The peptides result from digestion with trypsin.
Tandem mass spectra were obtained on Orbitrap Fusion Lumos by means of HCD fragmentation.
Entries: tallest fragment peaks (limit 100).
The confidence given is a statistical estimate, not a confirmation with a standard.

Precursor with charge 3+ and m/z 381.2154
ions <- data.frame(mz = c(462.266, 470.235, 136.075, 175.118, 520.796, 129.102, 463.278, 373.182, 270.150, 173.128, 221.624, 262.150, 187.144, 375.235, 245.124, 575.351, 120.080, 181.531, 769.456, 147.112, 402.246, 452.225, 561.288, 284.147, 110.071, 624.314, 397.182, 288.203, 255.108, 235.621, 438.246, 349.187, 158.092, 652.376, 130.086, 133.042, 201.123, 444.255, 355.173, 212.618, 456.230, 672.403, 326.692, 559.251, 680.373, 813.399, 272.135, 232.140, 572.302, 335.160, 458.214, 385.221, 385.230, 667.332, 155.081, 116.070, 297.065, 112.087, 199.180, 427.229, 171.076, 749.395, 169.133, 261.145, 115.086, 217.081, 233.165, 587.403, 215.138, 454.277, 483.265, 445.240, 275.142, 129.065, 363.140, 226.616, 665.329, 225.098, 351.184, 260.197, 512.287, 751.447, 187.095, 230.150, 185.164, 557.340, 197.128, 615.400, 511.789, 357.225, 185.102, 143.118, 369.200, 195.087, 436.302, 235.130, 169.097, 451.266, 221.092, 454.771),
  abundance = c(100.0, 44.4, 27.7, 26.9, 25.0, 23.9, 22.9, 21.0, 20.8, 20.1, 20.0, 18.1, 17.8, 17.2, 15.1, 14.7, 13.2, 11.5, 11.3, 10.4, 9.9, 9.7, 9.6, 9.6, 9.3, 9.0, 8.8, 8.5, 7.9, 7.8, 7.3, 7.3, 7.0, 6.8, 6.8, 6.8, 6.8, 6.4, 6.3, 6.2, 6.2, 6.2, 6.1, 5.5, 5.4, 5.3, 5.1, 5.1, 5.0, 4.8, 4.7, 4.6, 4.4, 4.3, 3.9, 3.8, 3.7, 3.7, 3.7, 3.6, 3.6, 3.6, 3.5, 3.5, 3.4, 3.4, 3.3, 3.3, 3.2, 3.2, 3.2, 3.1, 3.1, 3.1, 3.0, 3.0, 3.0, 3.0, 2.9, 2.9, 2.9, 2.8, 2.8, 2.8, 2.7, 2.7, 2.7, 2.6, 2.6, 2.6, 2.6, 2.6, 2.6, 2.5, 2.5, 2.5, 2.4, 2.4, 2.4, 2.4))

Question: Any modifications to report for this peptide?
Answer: Yes, report deamidation on N2.

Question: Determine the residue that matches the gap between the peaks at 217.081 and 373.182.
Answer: The difference is 156.101, which corresponds to arginine (R), residue mass 156.101.

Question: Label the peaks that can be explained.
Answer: 175.12 y1 +R; 262.15 y2 +S; 375.24 y3 +L; 462.27 y4 +S; 575.35 y5 +L; 672.40 y6 +P; 769.46 y7 +P; 385.23 y7++; 463.28 y8++ +R; 520.80 y9++ +N(deam); 217.08 b2 +TN(deam); 373.18 b3 +R; 187.10 b3++; 470.24 b4 +P; 235.62 b4++; 284.15 b5++ +P; 680.37 b6 +L; 158.09 y1-NH3; 245.12 y2-NH3; 357.23 y3-H2O; 444.26 y4-H2O; 445.24 y4-NH3; 557.34 y5-H2O; 751.45 y7-H2O; 454.28 y8-H2O++; 454.77 y8-NH3++; 511.79 y9-H2O++; 512.29 y9-NH3++; 355.17 b3-H2O; 452.23 b4-H2O; 226.62 b4-H2O++; 275.14 b5-H2O++; 749.40 b7-H2O; 652.38 a6; 173.13 LS-CO internal; 201.12 LS internal; 272.14 N(deam)R internal; 112.09 imm R-NH3

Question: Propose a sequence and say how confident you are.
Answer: TN(deam)RPPLSLSR (99%)